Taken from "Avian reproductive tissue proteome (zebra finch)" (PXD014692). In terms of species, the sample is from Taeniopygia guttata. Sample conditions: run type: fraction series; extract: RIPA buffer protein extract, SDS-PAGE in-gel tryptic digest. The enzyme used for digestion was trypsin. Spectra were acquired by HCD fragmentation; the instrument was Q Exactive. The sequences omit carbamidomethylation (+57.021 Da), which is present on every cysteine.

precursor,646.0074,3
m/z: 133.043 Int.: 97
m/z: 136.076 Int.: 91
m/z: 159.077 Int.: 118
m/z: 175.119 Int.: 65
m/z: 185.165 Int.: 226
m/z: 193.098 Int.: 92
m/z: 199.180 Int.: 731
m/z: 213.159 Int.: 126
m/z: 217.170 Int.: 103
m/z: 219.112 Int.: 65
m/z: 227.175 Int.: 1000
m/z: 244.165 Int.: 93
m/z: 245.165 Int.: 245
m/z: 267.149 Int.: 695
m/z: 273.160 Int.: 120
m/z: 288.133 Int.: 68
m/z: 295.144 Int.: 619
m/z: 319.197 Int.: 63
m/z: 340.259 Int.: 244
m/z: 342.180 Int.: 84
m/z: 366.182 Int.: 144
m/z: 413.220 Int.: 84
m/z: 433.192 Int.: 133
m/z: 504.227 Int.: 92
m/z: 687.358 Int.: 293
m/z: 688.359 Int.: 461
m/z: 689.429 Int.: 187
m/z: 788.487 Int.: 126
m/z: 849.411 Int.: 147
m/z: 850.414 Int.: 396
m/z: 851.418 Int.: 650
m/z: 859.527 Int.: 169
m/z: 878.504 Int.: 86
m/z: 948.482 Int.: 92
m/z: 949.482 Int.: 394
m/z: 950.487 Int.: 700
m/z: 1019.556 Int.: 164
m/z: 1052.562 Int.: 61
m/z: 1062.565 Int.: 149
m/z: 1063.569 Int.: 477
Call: unassigned